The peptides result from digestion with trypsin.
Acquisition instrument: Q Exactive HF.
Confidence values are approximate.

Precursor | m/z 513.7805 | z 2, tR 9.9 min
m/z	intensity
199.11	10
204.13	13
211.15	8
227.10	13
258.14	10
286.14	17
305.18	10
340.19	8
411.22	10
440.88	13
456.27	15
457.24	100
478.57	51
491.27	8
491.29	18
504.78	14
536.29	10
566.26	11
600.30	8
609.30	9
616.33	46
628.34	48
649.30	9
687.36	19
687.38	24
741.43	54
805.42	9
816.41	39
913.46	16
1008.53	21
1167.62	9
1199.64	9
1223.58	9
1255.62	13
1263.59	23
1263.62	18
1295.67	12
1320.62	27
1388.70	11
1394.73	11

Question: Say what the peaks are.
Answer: 457.24 [y9^2] | 616.33 [y6] | 816.41 [y8] | 687.38 [y7] | 913.46 [y9] | 204.13 [y2] | 305.18 [y3] | 411.22 [b4] | 805.42 [b8-H2O] | 211.15 [b2] | 340.19 [b3]

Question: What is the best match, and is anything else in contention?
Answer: LPEAPVDTGK
Chance of being right: 99%

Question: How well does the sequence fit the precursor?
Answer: The calculated m/z comes out at 513.7769, for an error of +6.9 ppm.

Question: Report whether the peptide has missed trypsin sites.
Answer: Missed sites: 0.